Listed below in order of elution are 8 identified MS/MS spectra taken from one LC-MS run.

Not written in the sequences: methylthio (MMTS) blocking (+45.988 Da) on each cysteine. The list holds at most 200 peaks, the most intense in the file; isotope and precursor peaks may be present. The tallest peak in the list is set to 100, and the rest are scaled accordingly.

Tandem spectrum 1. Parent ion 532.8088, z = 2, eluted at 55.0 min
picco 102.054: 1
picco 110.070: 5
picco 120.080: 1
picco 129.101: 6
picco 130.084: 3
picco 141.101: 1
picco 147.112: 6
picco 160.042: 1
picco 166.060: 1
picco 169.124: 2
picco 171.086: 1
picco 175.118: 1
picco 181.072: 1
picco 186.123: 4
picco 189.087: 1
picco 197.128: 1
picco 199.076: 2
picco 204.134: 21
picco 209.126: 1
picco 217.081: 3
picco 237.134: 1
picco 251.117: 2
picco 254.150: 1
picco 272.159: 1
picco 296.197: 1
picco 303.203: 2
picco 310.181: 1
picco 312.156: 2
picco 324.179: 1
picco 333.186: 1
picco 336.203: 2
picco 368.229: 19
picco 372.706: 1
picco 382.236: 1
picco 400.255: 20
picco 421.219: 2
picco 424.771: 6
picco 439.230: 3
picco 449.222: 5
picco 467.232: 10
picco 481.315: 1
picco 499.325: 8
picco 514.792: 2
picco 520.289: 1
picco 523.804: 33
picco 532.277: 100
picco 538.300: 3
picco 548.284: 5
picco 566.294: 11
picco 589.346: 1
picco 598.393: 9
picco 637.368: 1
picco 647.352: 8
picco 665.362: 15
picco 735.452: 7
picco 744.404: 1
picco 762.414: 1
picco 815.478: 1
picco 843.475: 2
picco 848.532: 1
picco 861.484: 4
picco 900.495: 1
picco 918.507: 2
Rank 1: ESLHVVPVGK
Conf.: 99%
Fragment assignments: 102.054 a1 | 110.070 Imm-H | 129.101 y1-H2O | 130.084 y1-NH3 | 147.112 y1 | 186.123 y2-H2O | 189.087 a2 | 197.128 int(VP) | 204.134 y2 | 217.081 b2 | 237.134 int(HV) | 254.150 int(PVG) | 296.197 int(VVP) | 303.203 y3 | 312.156 b3-H2O | 324.179 b6-H2O++ | 333.186 b6++ | 336.203 int(HVV) | 368.229 y7++ | 372.706 b7-H2O++ | 400.255 y4 | 424.771 y8++ | 499.325 y5 | 523.804 prec-H2O++ | 538.300 a5 | 548.284 b5-H2O | 566.294 b5 | 598.393 y6 | 637.368 a6 | 647.352 b6-H2O | 665.362 b6 | 735.452 y7 | 744.404 b7-H2O | 762.414 b7 | 843.475 b8-H2O | 848.532 y8 | 861.484 b8 | 900.495 b9-H2O | 918.507 b9

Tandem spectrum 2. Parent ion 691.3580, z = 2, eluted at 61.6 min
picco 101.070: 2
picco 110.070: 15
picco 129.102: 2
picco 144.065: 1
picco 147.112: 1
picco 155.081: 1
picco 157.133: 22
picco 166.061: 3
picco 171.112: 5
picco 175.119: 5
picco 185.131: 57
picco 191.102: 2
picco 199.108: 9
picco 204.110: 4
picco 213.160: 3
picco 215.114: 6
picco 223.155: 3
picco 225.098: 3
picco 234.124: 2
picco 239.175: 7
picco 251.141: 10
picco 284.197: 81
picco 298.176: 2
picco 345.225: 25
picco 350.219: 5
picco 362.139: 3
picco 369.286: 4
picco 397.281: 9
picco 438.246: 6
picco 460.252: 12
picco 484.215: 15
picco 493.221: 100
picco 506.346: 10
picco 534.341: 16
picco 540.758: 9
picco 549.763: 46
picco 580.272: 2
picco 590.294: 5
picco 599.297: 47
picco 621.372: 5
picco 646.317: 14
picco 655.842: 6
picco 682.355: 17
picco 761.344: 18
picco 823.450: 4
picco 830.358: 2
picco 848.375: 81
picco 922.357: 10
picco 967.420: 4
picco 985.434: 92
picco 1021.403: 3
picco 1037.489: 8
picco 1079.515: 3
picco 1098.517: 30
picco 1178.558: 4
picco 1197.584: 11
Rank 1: AIVIHSDADDLGR
Conf.: 99%
Fragment assignments: 110.070 Imm-H | 157.133 a2 | 171.112 int(LG) | 175.119 y1 | 185.131 b2 | 213.160 int(IV) | 215.114 y2-NH3 | 225.098 int(HS) | 284.197 b3 | 345.225 y3 | 350.219 int(VIH) | 369.286 a4 | 397.281 b4 | 460.252 y4 | 484.215 y9-H2O++ | 493.221 y9++ | 506.346 a5 | 534.341 b5 | 540.758 y10-H2O++ | 549.763 y10++ | 590.294 y11-H2O++ | 599.297 y11++ | 621.372 b6 | 646.317 y6 | 655.842 y12++ | 682.355 prec-H2O++ | 761.344 y7 | 830.358 y8-H2O | 848.375 y8 | 967.420 y9-H2O | 985.434 y9 | 1037.489 b10 | 1098.517 y10 | 1197.584 y11

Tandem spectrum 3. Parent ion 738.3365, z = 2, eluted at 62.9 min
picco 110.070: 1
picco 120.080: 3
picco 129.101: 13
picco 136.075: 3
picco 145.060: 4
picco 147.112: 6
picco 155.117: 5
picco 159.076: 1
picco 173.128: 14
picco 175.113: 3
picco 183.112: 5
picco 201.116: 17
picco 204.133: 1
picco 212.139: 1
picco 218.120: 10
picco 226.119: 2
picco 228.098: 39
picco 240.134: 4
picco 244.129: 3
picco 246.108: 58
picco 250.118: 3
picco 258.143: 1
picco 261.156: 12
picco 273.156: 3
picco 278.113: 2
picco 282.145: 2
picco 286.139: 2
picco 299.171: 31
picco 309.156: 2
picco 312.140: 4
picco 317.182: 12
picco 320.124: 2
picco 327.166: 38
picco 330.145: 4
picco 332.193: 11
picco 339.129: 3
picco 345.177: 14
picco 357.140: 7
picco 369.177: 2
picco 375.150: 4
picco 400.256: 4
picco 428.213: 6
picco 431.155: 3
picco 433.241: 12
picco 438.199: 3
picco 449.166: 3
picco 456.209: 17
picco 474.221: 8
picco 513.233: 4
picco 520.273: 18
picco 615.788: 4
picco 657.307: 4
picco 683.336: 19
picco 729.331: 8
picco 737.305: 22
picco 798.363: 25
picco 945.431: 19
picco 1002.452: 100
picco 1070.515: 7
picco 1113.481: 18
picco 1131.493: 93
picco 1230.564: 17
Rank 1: SGTVEGFDYSTANK
Conf.: 99%
Fragment assignments: 120.080 Imm-F | 129.101 y1-H2O | 136.075 Imm-Y | 145.060 b2 | 147.112 y1 | 159.076 int(GT) | 228.098 b3-H2O | 240.134 int(GTV-H2O) | 244.129 y2-NH3 | 246.108 b3 | 258.143 int(GTV) | 261.156 y2 | 286.139 int(VEG) | 317.182 a4 | 320.124 int(GFD) | 327.166 b4-H2O | 332.193 y3 | 345.177 b4 | 433.241 y4 | 449.166 int(EGFD) | 456.209 b5-H2O | 474.221 b5 | 513.233 b6-H2O | 520.273 y5 | 615.788 y11++ | 657.307 y12-H2O++ | 683.336 y6 | 729.331 prec-H2O++ | 798.363 y7 | 945.431 y8 | 1002.452 y9 | 1113.481 y10-H2O | 1131.493 y10 | 1230.564 y11

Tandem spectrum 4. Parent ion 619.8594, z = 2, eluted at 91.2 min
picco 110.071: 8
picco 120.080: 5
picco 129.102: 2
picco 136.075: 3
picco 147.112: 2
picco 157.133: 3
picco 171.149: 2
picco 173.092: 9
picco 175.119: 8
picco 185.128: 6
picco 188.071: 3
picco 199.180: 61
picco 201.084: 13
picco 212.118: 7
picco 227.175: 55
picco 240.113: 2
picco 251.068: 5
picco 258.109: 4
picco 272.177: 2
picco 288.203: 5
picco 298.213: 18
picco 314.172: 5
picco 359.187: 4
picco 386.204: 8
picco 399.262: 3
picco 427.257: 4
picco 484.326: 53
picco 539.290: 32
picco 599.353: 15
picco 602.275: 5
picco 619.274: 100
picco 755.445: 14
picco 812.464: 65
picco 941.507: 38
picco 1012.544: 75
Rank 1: LLAEGGVDPLVR
Conf.: 99%
Fragment assignments: 157.133 int(LA-CO) | 175.119 y1 | 185.128 int(LA) | 199.180 a2 | 227.175 b2 | 258.109 int(AEG) | 298.213 b3 | 314.172 int(LAE) | 399.262 a4 | 427.257 b4 | 484.326 y4 | 599.353 y5 | 755.445 y7 | 812.464 y8 | 941.507 y9 | 1012.544 y10

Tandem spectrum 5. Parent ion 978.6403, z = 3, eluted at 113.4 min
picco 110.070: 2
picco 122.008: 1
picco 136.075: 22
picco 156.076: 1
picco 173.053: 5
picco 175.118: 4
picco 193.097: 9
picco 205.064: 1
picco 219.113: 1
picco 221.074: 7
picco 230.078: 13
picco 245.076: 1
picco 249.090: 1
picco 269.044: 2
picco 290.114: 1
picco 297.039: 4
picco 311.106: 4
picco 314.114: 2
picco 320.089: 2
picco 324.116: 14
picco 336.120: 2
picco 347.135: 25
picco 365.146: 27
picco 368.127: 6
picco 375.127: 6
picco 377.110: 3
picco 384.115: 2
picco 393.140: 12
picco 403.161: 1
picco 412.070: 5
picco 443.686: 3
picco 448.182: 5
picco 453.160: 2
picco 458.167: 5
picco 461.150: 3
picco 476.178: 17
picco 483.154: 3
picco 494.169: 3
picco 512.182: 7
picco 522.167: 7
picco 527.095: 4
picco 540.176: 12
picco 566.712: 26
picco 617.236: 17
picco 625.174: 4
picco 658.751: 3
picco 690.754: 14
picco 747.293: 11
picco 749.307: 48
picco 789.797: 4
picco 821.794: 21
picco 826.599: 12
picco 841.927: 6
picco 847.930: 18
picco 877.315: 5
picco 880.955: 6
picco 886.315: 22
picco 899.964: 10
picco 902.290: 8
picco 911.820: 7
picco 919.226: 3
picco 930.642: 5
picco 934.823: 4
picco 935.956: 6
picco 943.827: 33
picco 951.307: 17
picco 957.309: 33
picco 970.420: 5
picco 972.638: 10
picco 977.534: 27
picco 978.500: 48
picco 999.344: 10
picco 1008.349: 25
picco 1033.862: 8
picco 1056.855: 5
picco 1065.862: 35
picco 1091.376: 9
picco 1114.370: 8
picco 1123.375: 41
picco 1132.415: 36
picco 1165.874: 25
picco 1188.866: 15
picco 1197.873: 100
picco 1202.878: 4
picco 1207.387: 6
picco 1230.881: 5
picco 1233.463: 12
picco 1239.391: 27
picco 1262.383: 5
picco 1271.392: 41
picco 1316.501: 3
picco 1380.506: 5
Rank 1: GDGYM[+15.9949]CDDEDECLM[+15.9949]TPCHPQAECR
Conf.: 99%
Fragment assignments: 110.070 Imm-H | 136.075 Imm-Y | 173.053 b2 | 175.118 y1 | 230.078 b3 | 245.076 int(DE) | 249.090 int(M[+15.9949]T) | 269.044 int(M[+15.9949]C-CO) | 297.039 int(M[+15.9949]C) | 311.106 int(YM[+15.9949]) | 324.116 y2 | 336.120 int(DGY) | 365.146 a4 | 368.127 int(GYM[+15.9949]) | 375.127 b4-H2O | 384.115 int(PCH) | 393.140 b4 | 412.070 int(M[+15.9949]CD) | 443.686 y7++ | 453.160 y3 | 476.178 b5-CH4SO | 483.154 int(DGYM[+15.9949]) | 512.182 a5 | 522.167 b5-H2O | 527.095 int(M[+15.9949]CDD) | 540.176 b5 | 566.712 y9++ | 617.236 y10++ | 625.174 b6-CH4SO | 658.751 y11-CH4SO++ | 690.754 y11++ | 747.293 y12++ | 749.307 y6 | 789.797 y13-CH4SO++ | 821.794 y13++ | 877.315 y14-H2O++ | 886.315 y14++ | 902.290 y21+++ | 919.226 b8 | 934.823 y15-H2O++ | 943.827 y15++ | 957.309 prec-CH4SO+++ | 972.638 prec-H2O+++ | 999.344 y16-H2O++ | 1008.349 y16++ | 1033.862 y17-CH4SO++ | 1056.855 y17-H2O++ | 1065.862 y17++ | 1091.376 y18-CH4SO++ | 1114.370 y18-H2O++ | 1123.375 y18++ | 1132.415 y9 | 1165.874 y19-CH4SO++ | 1188.866 y19-H2O++ | 1197.873 y19++ | 1233.463 y10 | 1239.391 y20-CH4SO++ | 1262.383 y20-H2O++ | 1271.392 y20++ | 1316.501 y11-CH4SO | 1380.506 y11

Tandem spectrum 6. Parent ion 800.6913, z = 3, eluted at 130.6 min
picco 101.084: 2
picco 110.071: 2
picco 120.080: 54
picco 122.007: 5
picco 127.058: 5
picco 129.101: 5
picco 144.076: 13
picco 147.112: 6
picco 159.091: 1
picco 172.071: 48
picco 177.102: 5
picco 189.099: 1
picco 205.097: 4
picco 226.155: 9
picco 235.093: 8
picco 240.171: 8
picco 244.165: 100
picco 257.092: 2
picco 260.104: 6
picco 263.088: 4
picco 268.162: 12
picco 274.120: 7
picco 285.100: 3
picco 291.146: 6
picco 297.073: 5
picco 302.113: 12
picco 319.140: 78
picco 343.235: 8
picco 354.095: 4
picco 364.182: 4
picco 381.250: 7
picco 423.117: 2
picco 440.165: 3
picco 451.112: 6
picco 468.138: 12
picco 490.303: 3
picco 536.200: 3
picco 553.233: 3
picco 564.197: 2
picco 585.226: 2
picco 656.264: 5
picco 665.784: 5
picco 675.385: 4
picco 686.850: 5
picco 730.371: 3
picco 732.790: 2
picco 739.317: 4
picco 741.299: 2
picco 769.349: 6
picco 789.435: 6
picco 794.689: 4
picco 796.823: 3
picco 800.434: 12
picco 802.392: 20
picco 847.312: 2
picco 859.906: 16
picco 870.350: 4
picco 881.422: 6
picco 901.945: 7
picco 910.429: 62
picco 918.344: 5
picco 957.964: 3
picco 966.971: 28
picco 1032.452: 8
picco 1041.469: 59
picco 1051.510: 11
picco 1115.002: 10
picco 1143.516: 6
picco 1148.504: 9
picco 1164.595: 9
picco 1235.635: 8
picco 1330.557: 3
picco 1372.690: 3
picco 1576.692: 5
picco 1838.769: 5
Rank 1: NGFCITDGSSHALCLNGQFVPK
Conf.: 99%
Fragment assignments: 110.071 Imm-H | 120.080 Imm-F | 129.101 y1-H2O | 144.076 a2 | 147.112 y1 | 172.071 b2 | 177.102 int(GF-CO) | 205.097 int(GF) | 226.155 y2-H2O | 235.093 int(CI-CO) | 244.165 y2 | 263.088 int(CI) | 291.146 a3 | 297.073 int(FC) | 302.113 b3-NH3 | 319.140 b3 | 343.235 y3 | 354.095 int(GFC) | 451.112 b4-NH3 | 468.138 b4 | 490.303 y4 | 564.197 b5-NH3 | 675.385 y6 | 686.850 y12++ | 730.371 y13++ | 789.435 y7 | 794.689 prec-H2O+++ | 802.392 y15++ | 859.906 y16++ | 910.429 y17++ | 957.964 y18-H2O++ | 966.971 y18++ | 1041.469 y19++ | 1051.510 y9 | 1115.002 y20++ | 1143.516 y21++ | 1164.595 y10 | 1235.635 y11 | 1372.690 y12

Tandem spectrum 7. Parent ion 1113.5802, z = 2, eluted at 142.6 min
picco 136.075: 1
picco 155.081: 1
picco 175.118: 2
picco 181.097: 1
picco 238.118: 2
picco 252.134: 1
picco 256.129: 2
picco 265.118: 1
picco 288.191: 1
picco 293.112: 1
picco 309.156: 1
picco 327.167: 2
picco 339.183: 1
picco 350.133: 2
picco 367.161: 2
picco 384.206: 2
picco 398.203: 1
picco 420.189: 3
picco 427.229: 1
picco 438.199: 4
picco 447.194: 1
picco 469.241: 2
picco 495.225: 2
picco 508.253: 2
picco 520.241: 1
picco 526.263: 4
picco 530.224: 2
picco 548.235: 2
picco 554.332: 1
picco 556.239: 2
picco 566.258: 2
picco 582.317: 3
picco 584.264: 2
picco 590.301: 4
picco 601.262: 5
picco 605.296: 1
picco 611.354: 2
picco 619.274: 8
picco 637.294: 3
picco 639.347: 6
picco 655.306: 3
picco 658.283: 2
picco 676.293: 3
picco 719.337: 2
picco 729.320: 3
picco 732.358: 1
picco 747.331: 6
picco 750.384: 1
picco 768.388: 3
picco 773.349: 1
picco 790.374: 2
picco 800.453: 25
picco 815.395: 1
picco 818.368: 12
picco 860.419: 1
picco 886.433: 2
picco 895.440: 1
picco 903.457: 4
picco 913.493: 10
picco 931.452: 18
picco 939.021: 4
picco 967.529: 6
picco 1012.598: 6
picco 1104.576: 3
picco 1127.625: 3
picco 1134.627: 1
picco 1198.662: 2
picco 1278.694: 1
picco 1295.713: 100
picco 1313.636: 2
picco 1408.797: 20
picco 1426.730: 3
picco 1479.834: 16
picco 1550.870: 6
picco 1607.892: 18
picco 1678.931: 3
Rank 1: YEGPTAGAALPADVLPLGNMIR
Conf.: 99%
Fragment assignments: 136.075 Imm-Y | 155.081 int(GP) | 175.118 y1 | 238.118 int(GPT-H2O) | 256.129 int(GPT) | 265.118 a2 | 293.112 b2 | 327.167 int(GPTA) | 350.133 b3 | 398.203 int(PTAGA) | 469.241 int(PTAGAA) | 520.241 a5 | 530.224 b5-H2O | 548.235 b5 | 601.262 b6-H2O | 619.274 b6 | 658.283 b7-H2O | 676.293 b7 | 719.337 a8 | 729.320 b8-H2O | 747.331 b8 | 790.374 a9 | 818.368 b9 | 903.457 a10 | 931.452 b10 | 939.021 y19++ | 967.529 y20++ | 1012.598 y9 | 1104.576 prec-H2O++ | 1127.625 y10 | 1198.662 y11 | 1278.694 y12-NH3 | 1295.713 y12 | 1313.636 b14 | 1408.797 y13 | 1426.730 b15 | 1479.834 y14 | 1550.870 y15 | 1607.892 y16 | 1678.931 y17

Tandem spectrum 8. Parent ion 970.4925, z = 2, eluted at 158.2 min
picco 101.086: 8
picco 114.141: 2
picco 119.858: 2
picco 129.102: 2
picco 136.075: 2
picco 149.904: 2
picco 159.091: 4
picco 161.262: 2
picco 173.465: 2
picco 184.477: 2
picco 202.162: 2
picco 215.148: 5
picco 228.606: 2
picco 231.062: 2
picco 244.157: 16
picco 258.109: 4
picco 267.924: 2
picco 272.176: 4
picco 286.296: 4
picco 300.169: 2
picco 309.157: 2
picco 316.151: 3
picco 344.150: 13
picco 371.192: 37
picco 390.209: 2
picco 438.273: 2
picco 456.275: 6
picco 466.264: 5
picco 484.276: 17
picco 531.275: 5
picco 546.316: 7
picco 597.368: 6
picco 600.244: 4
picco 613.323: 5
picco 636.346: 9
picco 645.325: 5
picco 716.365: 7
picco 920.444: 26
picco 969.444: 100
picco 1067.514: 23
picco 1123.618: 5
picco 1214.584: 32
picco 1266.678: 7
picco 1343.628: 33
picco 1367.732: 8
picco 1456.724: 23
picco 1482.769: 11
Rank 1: LEQLLEFFGFANGETPK
Conf.: 99%
Fragment assignments: 129.102 y1-H2O | 258.109 int(EQ) | 371.192 b3 | 466.264 b4-H2O | 484.276 b4 | 531.275 y5 | 597.368 b5 | 645.325 y6 | 716.365 y7 | 920.444 y9 | 1067.514 y10 | 1214.584 y11 | 1343.628 y12 | 1456.724 y13

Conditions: Organism: Heligmosomoides polygyrus bakeri. The sample: material: excretory-secretory products; time: L4 stage (6 days post infection). Enzymatic digestion was performed using trypsin. Acquired on LTQ Orbitrap Elite.